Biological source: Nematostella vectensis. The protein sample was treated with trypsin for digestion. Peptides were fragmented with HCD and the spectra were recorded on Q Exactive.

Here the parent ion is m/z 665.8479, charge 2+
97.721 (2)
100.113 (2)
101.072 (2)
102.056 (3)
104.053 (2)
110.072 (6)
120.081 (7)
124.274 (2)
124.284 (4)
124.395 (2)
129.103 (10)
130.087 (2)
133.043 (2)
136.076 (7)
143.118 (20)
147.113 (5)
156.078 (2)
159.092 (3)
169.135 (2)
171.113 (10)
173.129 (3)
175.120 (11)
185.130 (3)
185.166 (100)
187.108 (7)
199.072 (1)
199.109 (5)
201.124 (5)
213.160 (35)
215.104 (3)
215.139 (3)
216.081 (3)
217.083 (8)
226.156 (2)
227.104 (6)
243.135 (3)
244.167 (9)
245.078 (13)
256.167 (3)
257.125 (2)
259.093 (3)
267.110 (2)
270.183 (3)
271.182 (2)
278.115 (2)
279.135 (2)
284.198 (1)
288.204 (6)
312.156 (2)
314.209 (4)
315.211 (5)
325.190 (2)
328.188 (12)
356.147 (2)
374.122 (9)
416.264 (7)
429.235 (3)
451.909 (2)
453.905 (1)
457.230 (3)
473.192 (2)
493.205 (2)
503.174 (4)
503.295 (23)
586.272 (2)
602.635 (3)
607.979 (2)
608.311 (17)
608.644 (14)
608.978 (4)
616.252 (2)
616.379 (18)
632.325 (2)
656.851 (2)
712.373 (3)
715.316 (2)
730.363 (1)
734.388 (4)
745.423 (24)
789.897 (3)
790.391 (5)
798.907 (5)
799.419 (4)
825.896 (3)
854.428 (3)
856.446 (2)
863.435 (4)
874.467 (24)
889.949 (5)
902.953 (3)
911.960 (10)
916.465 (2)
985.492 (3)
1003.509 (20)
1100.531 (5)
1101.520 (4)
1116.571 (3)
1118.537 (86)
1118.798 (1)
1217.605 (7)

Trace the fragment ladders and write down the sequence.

With m/z 665.8479 and charge 2+, the precursor has a neutral mass of 1329.681 Da.

Here is the y series, read from the C-terminus and starting from water plus a proton (19.018):
y1 175.120: +156.102 = R
y2 288.204: +113.084 = L/I
y3 416.264: +128.060 = Q
y4 503.295: +87.031 = S
y5 616.379: +113.084 = L/I
y6 745.423: +129.044 = E
y7 874.467: +129.044 = E
y8 1003.509: +129.042 = E
y9 1118.537: +115.028 = D
y10 1217.605: +99.068 = V
From the final y ion to the whole peptide (MH+): 113.08 = L/I

b ladder, read from the N-terminal end, beginning with a proton (1.007):
b2 213.160: +212.153 = a gap that may be L/I + V (this step gives no order)
b3 328.188: +115.028 = D
b4 457.230: +129.042 = E
b5 586.272: +129.042 = E
b6 715.316: +129.044 = E

Calculated mass 1329.678 Da; matched peptide LVDEEELSQIR. These steps cannot tell L from I.

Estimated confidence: almost certain
Explained peaks:
ion	m/z
a2	185.166
y9	1118.537
b2	213.160
y7	874.467
y6	745.423
y4	503.295
y8	1003.509
y5	616.379
int(DE)	245.078
b3	328.188
y1	175.120
int(DEE)	374.122
int(DE-CO)	217.083
y10	1217.605
int(VD-CO)	187.108
y3	416.264
y2	288.204
int(LS)	201.124
y9-H2O	1100.531
int(EE)	259.093
int(LS-CO)	173.129
immonium E	102.056
y8-H2O	985.492
b4	457.230
int(VD)	215.104
int(EL-CO)	215.139
a4	429.235
int(EL)	243.135
int(VDEE)	473.192
b6	715.316
immonium Q	101.072
b5	586.272